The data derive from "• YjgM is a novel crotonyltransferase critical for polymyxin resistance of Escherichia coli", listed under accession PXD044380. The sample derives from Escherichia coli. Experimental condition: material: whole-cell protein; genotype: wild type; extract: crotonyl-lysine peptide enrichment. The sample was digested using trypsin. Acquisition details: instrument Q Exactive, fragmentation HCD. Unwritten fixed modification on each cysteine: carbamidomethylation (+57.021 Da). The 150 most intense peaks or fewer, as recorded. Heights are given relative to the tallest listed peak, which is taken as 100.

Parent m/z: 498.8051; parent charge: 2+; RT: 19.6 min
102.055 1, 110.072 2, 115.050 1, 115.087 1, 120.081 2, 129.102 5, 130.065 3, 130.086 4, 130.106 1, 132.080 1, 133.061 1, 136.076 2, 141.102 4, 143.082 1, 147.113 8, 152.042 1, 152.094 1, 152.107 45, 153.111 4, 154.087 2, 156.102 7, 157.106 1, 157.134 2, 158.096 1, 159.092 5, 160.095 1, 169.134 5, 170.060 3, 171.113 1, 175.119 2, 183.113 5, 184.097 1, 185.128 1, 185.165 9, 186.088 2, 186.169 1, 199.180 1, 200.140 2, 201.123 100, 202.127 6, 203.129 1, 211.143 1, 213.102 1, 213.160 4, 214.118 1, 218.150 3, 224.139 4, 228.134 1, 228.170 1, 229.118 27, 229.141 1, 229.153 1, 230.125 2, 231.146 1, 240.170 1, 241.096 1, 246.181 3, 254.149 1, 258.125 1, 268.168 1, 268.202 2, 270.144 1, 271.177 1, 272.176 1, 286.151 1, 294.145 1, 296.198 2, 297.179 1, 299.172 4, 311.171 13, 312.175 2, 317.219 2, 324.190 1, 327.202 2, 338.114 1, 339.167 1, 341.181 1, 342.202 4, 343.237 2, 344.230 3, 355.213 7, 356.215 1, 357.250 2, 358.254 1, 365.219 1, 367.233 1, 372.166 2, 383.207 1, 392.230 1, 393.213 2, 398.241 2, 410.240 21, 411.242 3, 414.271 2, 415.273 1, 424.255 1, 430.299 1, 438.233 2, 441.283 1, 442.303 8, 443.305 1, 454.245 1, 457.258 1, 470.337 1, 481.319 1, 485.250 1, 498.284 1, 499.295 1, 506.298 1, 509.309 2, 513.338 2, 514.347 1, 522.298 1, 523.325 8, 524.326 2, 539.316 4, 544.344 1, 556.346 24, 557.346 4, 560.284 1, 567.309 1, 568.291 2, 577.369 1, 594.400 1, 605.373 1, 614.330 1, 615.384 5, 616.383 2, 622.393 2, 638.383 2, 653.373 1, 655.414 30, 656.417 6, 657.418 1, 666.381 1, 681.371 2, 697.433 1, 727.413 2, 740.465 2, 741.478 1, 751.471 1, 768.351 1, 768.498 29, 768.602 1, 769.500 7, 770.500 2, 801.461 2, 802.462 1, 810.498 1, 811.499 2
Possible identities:
1. DIIVNK[+68.0262]VK (confidence 90%)
Mods: crotonylation on K6; Calculated monoisotopic mass: 995.6015 Da; Error: -5.9 ppm; Bonds covered: 6 of 7; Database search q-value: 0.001; Source protein: Periplasmic oligopeptide-binding protein OppA (oppA, P23843); Residues: 326-333; Taxon: Escherichia coli; Neutral mass: 995.596 Da; Residues whose order the peaks leave open: D1-I2
Assignments: y1+ (147.113), y2+ (246.181), y3+ (442.303), y4+ (556.346), y5+ (655.414), y6+ (768.498), b2+ (229.118), b3+ (342.202), y1-H2O+ (129.102), y1-NH3+ (130.086), y2-H2O+ (228.170), y2-NH3+ (229.153), y4-NH3+ (539.316), y5-NH3+ (638.383), y6-NH3+ (751.471), b3-H2O+ (324.190), a2+ (201.123), internal IV-CO (185.165), internal IV (213.160), internal VN (214.118), internal K[+68.0262]V-CO (268.202), internal K[+68.0262]V (296.198), internal NK[+68.0262] (311.171), internal IVN (327.202), internal VNK[+68.0262] (410.240), internal VNK[+68.0262]V (509.309), internal IVNK[+68.0262] (523.325), y1-H2O+ isotope (130.106), internal IV-CO isotope (186.169), a2+ isotope (202.127), a2+ 2nd isotope (203.129), internal NK[+68.0262] isotope (312.175), internal VNK[+68.0262] isotope (411.242), y3+ isotope (443.305), internal IVNK[+68.0262] isotope (524.326), y4+ isotope (557.346), y5+ isotope (656.417), y5+ 2nd isotope (657.418), y6+ isotope (769.500), y6+ 2nd isotope (770.500)